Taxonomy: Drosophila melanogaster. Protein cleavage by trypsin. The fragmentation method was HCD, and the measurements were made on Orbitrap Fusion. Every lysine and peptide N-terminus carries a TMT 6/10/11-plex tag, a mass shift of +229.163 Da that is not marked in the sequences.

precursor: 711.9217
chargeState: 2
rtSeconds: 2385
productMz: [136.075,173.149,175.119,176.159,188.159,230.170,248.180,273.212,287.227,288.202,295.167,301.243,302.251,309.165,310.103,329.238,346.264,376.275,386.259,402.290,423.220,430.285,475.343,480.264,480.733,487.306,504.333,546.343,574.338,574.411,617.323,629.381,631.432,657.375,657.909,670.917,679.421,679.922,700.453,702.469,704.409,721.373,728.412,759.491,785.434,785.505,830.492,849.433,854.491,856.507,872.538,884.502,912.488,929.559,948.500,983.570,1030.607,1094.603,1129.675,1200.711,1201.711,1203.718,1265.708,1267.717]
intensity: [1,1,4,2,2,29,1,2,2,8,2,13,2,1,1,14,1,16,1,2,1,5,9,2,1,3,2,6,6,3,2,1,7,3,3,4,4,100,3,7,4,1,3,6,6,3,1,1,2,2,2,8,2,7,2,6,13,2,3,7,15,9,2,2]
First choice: VTGSM(+15.99)AGVVK, probability 99%
Formula: C56[13C]8H113N13[15N]2O18S
Calculated monoisotopic mass: 1421.8318 Da
Precursor error: -2.1 ppm
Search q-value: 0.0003
Species: Drosophila melanogaster
Observed mass: 1421.829 Da
Annotated peaks:
| m/z | ion |
|---|---|
| 230.170 | tag ion |
| 301.243 | a1 |
| 329.238 | b1 |
| 376.275 | y1 |
| 402.290 | a2 |
| 430.285 | b2 |
| 475.343 | y2 |
| 487.306 | b3 |
| 546.343 | a4 |
| 574.338 | b4 |
| 574.411 | y3 |
| 631.432 | y4 |
| 657.375 | b5-CH4SO |
| 679.922 | precursor-CH4SO 2+ |
| 702.469 | y5 |
| 721.373 | b5 |
| 728.412 | b6-CH4SO |
| 785.434 | b7-CH4SO |
| 785.505 | y6-CH4SO |
| 849.433 | b7 |
| 872.538 | y7-CH4SO |
| 884.502 | b8-CH4SO |
| 929.559 | y8-CH4SO |
| 948.500 | b8 |
| 983.570 | b9-CH4SO |
| 1030.607 | y9-CH4SO |
| 1094.603 | y9 |